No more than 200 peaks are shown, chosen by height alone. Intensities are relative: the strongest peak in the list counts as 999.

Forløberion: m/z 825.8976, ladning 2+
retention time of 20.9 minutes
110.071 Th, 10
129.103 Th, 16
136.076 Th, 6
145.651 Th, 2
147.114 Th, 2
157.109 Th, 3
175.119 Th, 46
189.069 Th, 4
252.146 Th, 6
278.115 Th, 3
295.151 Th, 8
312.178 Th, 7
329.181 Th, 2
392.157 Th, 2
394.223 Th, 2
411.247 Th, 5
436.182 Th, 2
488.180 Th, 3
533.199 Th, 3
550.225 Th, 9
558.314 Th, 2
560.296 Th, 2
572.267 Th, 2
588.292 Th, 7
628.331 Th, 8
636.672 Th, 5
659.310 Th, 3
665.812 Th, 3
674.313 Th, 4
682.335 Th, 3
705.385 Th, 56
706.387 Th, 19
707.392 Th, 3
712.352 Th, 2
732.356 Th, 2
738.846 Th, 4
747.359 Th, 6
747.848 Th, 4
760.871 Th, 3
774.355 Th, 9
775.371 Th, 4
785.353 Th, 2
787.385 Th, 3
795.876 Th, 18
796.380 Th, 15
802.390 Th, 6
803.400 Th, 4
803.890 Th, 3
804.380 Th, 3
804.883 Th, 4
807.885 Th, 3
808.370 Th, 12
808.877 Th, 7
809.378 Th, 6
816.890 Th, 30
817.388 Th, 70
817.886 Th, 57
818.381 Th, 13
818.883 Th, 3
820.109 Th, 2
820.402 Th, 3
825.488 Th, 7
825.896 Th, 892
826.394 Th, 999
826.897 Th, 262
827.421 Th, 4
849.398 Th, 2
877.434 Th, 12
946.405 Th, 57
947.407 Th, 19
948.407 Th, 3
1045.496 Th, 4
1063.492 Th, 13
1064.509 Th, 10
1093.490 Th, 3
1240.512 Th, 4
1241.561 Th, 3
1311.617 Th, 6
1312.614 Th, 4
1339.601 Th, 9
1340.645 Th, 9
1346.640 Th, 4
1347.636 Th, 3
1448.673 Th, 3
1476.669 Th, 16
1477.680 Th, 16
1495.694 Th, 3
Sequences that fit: {"MGVGSRGEGDFFVHR": "very high"}
Mods: none | Calculated mass: 1649.7733 Da | Explained intensity: 92% | Bonds covered: 10 of 14 | Organism: Methanococcus maripaludis
Identified fragments: 826.394 = precursor^2 M+1 | 825.896 = precursor^2 | 826.897 = precursor^2 M+2 | 817.388 = precursor-NH3^2 | 946.405 = b10 | 817.886 = precursor-NH3^2 M+1 | 705.385 = y5 | 175.119 = y1 | 816.890 = precursor-H2O^2 | 706.387 = y5 M+1 | 947.407 = b10 M+1 | 1476.669 = b14 | 1477.680 = b14 M+1 | 1063.492 = y9 | 818.381 = precursor-NH3^2 M+2 | 877.434 = y7 | 110.071 = immonium H | 1339.601 = b13 | 774.355 = b8 | 295.151 = y2-NH3 | 588.292 = b6 | 312.178 = y2 | 1311.617 = a13 | 802.390 = y6-H2O | 411.247 = y3 | 803.400 = y6-H2O M+1 | 1346.640 = y12-NH3 | 189.069 = b2 | 1312.614 = a13 M+1 | 738.846 = b14^2 | 1045.496 = y9-H2O | 820.402 = y6 | 1448.673 = a14 | 818.883 = precursor-NH3^2 M+3 | 157.109 = y1-H2O | 682.335 = y12^2 | 707.392 = y5 M+2 | 1347.636 = y12-NH3 M+1 | 948.407 = b10 M+2 | 394.223 = y3-NH3 | 558.314 = y4 | 560.296 = a6

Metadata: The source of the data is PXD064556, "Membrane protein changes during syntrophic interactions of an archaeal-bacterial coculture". Organisms in this study: Nitratidesulfovibrio vulgaris str. Hildenborough and Methanococcus maripaludis S2. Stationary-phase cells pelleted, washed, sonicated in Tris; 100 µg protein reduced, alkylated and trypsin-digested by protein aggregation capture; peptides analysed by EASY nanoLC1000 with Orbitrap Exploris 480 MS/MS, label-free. Cleaved with trypsin. Recorded with HCD fragmentation (instrument: Orbitrap Exploris 480).